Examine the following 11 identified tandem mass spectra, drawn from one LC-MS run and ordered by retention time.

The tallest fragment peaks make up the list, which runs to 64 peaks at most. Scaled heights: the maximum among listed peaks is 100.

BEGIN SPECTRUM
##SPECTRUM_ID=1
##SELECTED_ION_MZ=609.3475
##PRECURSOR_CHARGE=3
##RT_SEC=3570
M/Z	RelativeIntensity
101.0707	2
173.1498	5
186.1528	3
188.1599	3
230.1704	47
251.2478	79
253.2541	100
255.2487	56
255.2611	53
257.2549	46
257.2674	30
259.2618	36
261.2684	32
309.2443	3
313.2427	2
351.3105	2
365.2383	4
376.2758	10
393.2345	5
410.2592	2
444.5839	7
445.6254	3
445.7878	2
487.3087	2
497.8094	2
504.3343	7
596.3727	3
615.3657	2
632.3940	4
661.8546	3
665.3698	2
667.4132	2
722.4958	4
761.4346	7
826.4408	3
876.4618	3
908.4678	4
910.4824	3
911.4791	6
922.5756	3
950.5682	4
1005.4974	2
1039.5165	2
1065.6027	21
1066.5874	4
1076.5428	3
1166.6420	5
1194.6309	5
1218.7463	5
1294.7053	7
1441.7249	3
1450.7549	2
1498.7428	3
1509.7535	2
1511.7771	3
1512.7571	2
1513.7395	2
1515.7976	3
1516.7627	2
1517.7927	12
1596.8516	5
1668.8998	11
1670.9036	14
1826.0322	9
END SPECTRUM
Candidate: [+229.1629]-YK[+229.1629]AEDEQQK[+229.1629], 0.90
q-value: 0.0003; Protein's organism: Mytilus galloprovincialis
Peak assignments: 101.07 [immonium Q] | 230.17 [whole tag] | 365.24 [a1] | 376.28 [y1] | 393.23 [b1] | 487.31 [y2-NH3] | 504.33 [y2] | 615.37 [y3-NH3] | 632.39 [y3] | 661.85 [b7^2+] | 722.50 [a2] | 761.43 [y4] | 876.46 [y5] | 922.58 [a4] | 950.57 [b4] | 1005.50 [y6] | 1065.60 [b5] | 1076.54 [y7] | 1166.64 [a6] | 1194.63 [b6] | 1450.75 [b8] | 1826.03 [precursor]

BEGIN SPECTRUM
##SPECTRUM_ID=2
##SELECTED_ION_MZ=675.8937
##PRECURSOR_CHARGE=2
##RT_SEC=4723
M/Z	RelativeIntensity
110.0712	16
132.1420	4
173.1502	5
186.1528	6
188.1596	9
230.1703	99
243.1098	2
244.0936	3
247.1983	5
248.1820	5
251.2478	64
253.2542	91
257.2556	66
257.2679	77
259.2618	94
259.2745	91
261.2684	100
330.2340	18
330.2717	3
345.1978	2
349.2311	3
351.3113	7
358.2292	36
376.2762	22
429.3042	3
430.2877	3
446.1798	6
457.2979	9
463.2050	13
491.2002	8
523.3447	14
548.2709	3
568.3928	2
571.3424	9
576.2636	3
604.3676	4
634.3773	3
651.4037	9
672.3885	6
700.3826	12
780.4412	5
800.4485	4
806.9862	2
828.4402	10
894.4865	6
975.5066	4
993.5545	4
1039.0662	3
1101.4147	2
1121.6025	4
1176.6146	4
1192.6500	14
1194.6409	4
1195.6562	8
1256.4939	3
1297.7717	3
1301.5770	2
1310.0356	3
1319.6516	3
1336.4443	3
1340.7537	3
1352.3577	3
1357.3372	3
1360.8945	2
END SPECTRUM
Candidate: [+229.1629]-QVNEQFK[+229.1629], 0.99
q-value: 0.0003; Protein's organism: Mytilus galloprovincialis
Peak assignments: 230.17 [whole tag] | 330.23 [a1] | 358.23 [b1] | 376.28 [y1] | 429.30 [a2] | 457.30 [b2] | 523.34 [y2] | 571.34 [b3] | 634.38 [y3-NH3] | 651.40 [y3] | 672.39 [a4] | 700.38 [b4] | 780.44 [y4] | 800.45 [a5] | 828.44 [b5] | 894.49 [y5] | 975.51 [b6] | 993.55 [y6]

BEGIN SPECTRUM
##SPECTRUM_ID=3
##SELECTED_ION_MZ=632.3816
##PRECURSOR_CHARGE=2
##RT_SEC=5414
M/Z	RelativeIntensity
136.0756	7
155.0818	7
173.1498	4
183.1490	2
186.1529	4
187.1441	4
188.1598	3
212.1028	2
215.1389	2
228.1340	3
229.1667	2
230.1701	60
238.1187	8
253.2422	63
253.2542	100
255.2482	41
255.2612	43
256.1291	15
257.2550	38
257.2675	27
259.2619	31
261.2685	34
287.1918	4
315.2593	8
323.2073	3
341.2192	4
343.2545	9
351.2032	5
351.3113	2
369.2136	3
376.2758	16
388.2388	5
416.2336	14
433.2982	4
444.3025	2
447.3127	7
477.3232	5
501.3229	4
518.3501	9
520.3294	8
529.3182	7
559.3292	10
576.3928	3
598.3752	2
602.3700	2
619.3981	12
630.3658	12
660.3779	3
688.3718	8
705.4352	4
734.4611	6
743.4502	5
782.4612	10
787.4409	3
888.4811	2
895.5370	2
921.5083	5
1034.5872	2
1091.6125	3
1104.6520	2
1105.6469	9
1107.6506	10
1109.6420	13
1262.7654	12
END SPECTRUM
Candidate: [+229.1629]-LTDEVTK[+229.1629], 0.90
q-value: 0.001; Protein's organism: Mytilus galloprovincialis
Peak assignments: 230.17 [whole tag] | 315.26 [a1] | 343.25 [b1] | 376.28 [y1] | 444.30 [b2] | 477.32 [y2] | 559.33 [b3] | 576.39 [y3] | 660.38 [a4] | 688.37 [b4] | 705.44 [y4] | 787.44 [b5] | 888.48 [b6] | 921.51 [y6]

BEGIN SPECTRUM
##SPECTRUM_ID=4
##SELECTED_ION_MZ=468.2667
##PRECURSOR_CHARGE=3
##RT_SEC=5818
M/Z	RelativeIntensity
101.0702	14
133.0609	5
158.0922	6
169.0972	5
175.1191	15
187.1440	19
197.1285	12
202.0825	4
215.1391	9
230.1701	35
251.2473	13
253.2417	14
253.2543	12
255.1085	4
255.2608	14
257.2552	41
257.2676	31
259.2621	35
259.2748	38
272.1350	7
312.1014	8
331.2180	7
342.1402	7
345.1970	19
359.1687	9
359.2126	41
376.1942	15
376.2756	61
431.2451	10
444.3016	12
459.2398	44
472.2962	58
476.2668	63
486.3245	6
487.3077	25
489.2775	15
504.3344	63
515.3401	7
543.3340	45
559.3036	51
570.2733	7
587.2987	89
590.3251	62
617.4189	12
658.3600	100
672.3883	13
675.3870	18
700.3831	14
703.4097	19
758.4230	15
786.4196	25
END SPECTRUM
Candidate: [+229.1629]-DNQLITISNR, 0.99
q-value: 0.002; Protein's organism: Mytilus galloprovincialis
Peak assignments: 101.07 [immonium Q] | 158.09 [y1-NH3] | 175.12 [y1] | 230.17 [whole tag] | 272.14 [y2-NH3] | 345.20 [b1] | 359.17 [y3-NH3] | 376.19 [y3] | 431.25 [a2] | 459.24 [b2] | 489.28 [y4] | 559.30 [a3] | 570.27 [b3-NH3] | 587.30 [b3] | 590.33 [y5] | 672.39 [a4] | 700.38 [b4] | 703.41 [y6]

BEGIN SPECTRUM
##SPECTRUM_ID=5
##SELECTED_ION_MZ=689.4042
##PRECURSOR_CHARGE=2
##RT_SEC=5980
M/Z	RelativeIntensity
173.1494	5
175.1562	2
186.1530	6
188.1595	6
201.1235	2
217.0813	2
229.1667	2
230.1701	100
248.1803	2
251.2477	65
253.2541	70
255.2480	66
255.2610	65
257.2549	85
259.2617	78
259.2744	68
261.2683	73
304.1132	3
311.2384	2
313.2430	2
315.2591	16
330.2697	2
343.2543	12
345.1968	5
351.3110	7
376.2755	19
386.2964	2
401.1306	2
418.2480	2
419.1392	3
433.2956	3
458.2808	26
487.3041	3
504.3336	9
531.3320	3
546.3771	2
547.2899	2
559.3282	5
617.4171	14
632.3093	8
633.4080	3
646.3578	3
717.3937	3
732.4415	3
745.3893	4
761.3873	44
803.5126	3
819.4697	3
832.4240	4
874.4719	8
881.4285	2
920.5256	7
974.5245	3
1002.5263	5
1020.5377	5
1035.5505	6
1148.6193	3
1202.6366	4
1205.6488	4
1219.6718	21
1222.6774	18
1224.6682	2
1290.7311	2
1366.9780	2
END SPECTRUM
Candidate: [+229.1629]-IDTSDLQK[+229.1629], 0.99
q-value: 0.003; Protein's organism: Mytilus galloprovincialis
Peak assignments: 230.17 [whole tag] | 315.26 [a1] | 343.25 [b1] | 376.28 [y1] | 458.28 [b2] | 487.30 [y2-NH3] | 504.33 [y2] | 531.33 [a3] | 559.33 [b3] | 617.42 [y3] | 646.36 [b4] | 732.44 [y4] | 761.39 [b5] | 819.47 [y5] | 874.47 [b6] | 920.53 [y6] | 1002.53 [b7] | 1035.55 [y7]

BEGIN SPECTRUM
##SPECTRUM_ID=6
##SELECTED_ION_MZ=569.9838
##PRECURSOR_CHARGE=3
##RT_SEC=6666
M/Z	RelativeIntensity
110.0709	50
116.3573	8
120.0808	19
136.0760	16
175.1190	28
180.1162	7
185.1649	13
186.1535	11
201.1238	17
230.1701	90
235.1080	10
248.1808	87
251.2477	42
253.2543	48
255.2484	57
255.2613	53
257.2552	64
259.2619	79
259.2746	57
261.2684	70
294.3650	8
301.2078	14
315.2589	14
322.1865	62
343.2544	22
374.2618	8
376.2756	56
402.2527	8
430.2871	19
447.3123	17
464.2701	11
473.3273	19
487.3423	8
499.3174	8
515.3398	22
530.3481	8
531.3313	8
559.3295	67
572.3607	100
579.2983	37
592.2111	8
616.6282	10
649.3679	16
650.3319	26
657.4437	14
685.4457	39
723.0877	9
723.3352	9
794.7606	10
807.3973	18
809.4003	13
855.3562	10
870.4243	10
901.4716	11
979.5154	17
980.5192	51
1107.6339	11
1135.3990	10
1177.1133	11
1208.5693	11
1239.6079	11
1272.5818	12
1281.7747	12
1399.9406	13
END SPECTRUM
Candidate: [+229.1629]-ATLGLVDC[+57.0215]SDAK[+229.1629], 0.99
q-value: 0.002; Protein's organism: Mytilus galloprovincialis
Peak assignments: 230.17 [whole tag] | 301.21 [b1] | 374.26 [a2] | 376.28 [y1] | 402.25 [b2] | 430.29 [y2-NH3] | 447.31 [y2] | 487.34 [a3] | 515.34 [b3] | 572.36 [b4] | 649.37 [y4] | 685.45 [b5] | 809.40 [y5]

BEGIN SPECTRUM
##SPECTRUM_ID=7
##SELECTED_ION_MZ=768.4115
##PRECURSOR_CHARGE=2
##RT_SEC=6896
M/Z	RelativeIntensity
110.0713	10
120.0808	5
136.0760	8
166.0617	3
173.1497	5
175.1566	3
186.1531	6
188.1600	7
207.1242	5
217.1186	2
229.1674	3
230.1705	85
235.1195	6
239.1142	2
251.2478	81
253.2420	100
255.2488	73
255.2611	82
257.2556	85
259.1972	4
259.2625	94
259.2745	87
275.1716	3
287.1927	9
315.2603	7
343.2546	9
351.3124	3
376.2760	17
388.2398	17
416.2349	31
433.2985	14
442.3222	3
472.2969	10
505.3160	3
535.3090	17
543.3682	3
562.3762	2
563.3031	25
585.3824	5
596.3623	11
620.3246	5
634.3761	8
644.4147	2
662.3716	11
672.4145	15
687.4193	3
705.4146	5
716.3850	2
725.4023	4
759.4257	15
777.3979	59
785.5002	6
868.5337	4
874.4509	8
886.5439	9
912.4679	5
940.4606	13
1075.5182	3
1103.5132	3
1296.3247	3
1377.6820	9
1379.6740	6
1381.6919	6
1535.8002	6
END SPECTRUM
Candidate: [+229.1629]-GEFVDYYGK[+229.1629], 0.99
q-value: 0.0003; Protein's organism: Mytilus galloprovincialis
Peak assignments: 120.08 [immonium F] | 136.08 [immonium Y] | 230.17 [whole tag] | 259.20 [a1] | 287.19 [b1] | 376.28 [y1] | 388.24 [a2] | 416.23 [b2] | 433.30 [y2] | 535.31 [a3] | 563.30 [b3] | 596.36 [y3] | 634.38 [a4] | 662.37 [b4] | 759.43 [y4] | 777.40 [b5] | 874.45 [y5] | 912.47 [a6] | 940.46 [b6]

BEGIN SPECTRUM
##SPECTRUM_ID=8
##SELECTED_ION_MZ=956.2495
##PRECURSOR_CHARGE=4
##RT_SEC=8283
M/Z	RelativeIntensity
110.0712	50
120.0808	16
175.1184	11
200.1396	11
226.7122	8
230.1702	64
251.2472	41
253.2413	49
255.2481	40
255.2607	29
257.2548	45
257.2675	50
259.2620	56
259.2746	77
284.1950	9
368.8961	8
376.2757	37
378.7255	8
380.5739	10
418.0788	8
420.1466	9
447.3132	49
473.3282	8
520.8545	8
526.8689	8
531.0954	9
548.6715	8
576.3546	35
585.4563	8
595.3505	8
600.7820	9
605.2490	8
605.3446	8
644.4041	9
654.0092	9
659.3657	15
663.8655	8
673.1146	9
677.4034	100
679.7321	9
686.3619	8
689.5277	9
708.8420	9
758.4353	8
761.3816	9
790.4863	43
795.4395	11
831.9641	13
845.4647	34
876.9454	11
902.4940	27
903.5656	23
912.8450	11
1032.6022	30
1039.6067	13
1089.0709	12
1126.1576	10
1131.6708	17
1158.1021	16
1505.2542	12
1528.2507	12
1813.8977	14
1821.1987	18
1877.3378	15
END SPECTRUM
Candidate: [+229.1629]-STAGGK[+229.1629]PMEITGTHTEMTSDEAVELITEAK[+229.1629], 0.90
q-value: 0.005; Protein's organism: Mytilus galloprovincialis
Peak assignments: 110.07 [immonium H] | 230.17 [whole tag] | 376.28 [y1] | 447.31 [y2] | 576.35 [y3] | 659.37 [b9^2+] | 677.40 [y4] | 686.36 [b16^3+] | 790.49 [y5] | 845.46 [b13^2+] | 903.57 [y6] | 1032.60 [y7] | 1131.67 [y8]

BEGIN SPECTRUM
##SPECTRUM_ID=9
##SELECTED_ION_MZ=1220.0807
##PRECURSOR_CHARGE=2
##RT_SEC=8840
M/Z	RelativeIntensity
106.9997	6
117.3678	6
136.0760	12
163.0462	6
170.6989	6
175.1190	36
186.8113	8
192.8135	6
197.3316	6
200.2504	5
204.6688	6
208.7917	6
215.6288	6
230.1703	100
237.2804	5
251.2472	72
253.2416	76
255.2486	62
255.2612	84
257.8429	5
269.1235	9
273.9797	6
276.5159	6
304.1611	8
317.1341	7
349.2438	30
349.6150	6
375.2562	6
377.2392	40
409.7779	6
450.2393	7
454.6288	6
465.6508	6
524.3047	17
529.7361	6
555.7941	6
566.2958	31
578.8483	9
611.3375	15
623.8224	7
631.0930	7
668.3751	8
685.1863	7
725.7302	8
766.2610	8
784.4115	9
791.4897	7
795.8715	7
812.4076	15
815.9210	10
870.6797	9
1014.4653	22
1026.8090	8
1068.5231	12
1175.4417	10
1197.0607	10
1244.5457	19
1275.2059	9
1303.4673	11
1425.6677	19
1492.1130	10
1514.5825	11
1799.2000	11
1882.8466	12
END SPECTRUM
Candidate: [+229.1629]-FFSSNSDTEQTSLAEYVER, 0.99
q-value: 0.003; Protein's organism: Mytilus galloprovincialis
Peak assignments: 136.08 [immonium Y] | 175.12 [y1] | 230.17 [whole tag] | 304.16 [y2] | 349.24 [a1] | 377.24 [b1] | 524.30 [b2] | 566.30 [y4] | 611.34 [b3] | 784.41 [a5] | 812.41 [b5] | 1014.47 [b7] | 1244.55 [b9] | 1425.67 [y12]

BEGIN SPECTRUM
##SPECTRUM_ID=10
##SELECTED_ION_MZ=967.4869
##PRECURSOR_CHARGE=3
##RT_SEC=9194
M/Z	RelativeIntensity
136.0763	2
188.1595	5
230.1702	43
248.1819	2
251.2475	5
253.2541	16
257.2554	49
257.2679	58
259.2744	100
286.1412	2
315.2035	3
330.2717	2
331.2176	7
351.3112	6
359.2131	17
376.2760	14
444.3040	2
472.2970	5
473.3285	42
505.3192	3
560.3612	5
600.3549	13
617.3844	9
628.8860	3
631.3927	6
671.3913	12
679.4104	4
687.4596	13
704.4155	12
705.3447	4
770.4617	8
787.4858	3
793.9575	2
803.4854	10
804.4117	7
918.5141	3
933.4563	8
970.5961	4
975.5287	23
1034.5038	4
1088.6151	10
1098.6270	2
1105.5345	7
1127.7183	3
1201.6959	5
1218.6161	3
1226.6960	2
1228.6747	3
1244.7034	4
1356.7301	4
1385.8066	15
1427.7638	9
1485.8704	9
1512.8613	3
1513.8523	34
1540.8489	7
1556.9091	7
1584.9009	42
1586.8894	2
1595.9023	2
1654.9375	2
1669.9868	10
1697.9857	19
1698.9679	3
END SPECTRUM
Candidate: [+229.1629]-VDC[+57.0215]TVETALC[+57.0215]ADNDVTGYPTIK[+229.1629], 0.90
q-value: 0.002; Protein's organism: Mytilus galloprovincialis
Peak assignments: 136.08 [immonium Y] | 230.17 [whole tag] | 376.28 [y1] | 687.46 [y4] | 705.34 [b4] | 804.41 [b5] | 933.46 [b6] | 1034.50 [b7] | 1105.53 [b8] | 1218.62 [b9]

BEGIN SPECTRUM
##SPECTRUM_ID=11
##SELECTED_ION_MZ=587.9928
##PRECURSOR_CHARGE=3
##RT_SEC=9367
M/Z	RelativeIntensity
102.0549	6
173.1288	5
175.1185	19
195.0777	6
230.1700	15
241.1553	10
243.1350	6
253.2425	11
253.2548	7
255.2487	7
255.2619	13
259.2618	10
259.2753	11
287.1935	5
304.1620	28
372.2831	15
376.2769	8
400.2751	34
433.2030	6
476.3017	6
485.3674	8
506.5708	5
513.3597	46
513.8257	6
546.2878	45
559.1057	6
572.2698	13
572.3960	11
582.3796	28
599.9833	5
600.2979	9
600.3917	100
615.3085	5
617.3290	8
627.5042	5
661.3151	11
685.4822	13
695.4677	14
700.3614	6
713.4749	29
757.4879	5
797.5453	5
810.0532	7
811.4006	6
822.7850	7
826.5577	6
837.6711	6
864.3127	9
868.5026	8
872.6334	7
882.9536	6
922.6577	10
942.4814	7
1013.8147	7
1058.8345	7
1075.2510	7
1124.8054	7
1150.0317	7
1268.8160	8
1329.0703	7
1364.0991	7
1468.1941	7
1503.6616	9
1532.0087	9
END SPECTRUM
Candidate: [+229.1629]-GILSLLEM[+15.9949]NLEER, 0.99
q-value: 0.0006; Protein's organism: Mytilus galloprovincialis
Peak assignments: 102.05 [immonium E] | 175.12 [y1] | 230.17 [whole tag] | 243.14 [int. LE] | 287.19 [b1] | 304.16 [y2] | 372.28 [a2] | 400.28 [b2] | 433.20 [y3] | 485.37 [a3] | 513.36 [b3] | 546.29 [y4] | 572.40 [a4] | 582.38 [b4-H2O] | 600.39 [b4] | 685.48 [a5] | 695.47 [b5-H2O] | 713.47 [b5] | 826.56 [b6]

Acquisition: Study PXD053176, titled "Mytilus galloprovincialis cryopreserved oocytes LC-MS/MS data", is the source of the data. Derived from Mytilus galloprovincialis. Sample details: material: oocytes; multiplexed conditions: seawater control, DMSO 1.5 M, ethylene glycol 1.5 M, each cryoprotectant with flash freezing or monitored slow freezing; fraction: 4. Protease: trypsin. The instrument used was LTQ Orbitrap Elite.